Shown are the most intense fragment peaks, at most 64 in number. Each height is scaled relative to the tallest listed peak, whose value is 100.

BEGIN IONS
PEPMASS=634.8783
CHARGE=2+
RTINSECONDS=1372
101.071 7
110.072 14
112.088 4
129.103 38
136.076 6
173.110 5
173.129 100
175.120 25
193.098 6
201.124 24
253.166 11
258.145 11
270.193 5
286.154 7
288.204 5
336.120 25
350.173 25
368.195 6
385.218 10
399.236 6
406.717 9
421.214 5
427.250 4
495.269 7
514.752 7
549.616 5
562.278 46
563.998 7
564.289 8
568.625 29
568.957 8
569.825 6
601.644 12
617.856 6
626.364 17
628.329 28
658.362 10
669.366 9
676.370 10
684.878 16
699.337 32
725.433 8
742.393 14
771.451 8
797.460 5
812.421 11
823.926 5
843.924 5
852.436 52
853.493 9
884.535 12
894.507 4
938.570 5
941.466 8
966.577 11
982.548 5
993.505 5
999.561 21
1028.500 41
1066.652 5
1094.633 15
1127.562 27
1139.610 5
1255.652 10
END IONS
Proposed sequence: LRDILNQIQR, secure, 99%
PTMs: none
Elemental formula: C54H97N19O16
Monoisotopic mass: 1267.7361 Da
Cleavages seen: 8 of 9
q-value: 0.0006
From protein: 3'-phosphate/5'-hydroxy nucleic acid ligase (SAMN02745219_00991, A0A1M6DNX5)
Order taken from the database: L1-R2
Annotated peaks:
y1 +R: 175.120
y5: 658.362
y6 +L: 771.451
y7 +I: 884.535
y8 +D: 999.561
b2 +LR: 270.193
b3 +D: 385.218
b6 +ILN: 725.433
b7 +Q: 853.493
b7(2+): 427.250
b8 +I: 966.577
b9 +Q: 1094.633
y2-17: 286.154
y3-17: 399.236
y9-17(2+): 569.825
b2-17: 253.166
b3-17: 368.195
p-17(2+): 626.364
immonium Q: 101.071
immonium R-17: 112.088

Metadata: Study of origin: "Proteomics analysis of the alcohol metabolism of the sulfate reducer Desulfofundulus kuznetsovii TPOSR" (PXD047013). The sample is from Desulfofundulus sp. TPOSR. The sample: strain: TPOSR (DSM 110707); genome: GCF_011393055.1; material: cells; treatment: lactate (20 mM) as electron donor; time: mid-exponential phase. Enzyme used for proteolysis: trypsin. Instrument used: Orbitrap Exploris 480. Fragmentation used: HCD.